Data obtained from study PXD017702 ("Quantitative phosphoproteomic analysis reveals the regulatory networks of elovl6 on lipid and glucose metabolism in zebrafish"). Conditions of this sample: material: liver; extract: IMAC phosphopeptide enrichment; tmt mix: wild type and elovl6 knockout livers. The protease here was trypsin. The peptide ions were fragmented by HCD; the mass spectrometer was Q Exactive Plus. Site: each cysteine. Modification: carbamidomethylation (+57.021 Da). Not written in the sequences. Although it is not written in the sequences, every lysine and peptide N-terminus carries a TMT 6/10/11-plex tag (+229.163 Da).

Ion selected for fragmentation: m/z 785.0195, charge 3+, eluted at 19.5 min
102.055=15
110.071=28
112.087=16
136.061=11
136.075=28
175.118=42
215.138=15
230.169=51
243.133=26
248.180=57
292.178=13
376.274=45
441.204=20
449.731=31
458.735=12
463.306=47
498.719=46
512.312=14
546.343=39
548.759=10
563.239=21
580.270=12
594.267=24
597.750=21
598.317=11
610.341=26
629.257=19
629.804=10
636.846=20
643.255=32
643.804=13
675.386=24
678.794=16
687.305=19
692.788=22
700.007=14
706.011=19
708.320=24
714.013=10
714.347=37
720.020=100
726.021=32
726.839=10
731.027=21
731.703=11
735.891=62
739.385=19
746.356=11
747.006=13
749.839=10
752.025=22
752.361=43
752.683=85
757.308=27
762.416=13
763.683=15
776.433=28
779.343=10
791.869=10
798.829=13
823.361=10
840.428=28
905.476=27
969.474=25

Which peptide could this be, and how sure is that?
RGS(+79.97)AAEDECVETEM(+15.99)SK
Match confidence: almost certain

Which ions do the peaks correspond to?
immonium E (102.055) | immonium R-NH3 (112.087) | intact tag (230.169) | b4-H3PO4^2 (292.178) | y1 (376.274) | b6^2 (441.204) | b7-H3PO4^2 (449.731) | y2 (463.306) | b7^2 (498.719) | b3-H3PO4 (512.312) | y3-CH4SO (546.343) | b8^2 (563.239) | b9-H3PO4^2 (594.267) | y3 (610.341) | b9^2 (643.255) | b10-H3PO4^2 (643.804) | y4-CH4SO (675.386) | b10^2 (692.788) | b11-H3PO4^2 (708.320) | y4 (739.385) | b5 (752.361) | b11^2 (757.308) | parent-CH4SO^3 (763.683) | y5-CH4SO (776.433) | parent-NH3^3 (779.343) | b12-H2O^2 (798.829) | b13-H3PO4^2 (823.361) | y5 (840.428) | y6-CH4SO (905.476) | y6 (969.474)

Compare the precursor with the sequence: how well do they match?
With a calculated m/z of 785.0200, the error comes to -0.6 ppm.

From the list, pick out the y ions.
y1, y2, y3, y4, y5 and y6.

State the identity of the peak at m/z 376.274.
The peak at m/z 376.274 belongs to y1, i.e. the last residue (K), charge 1+.

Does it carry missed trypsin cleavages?
The count is 1, after R1.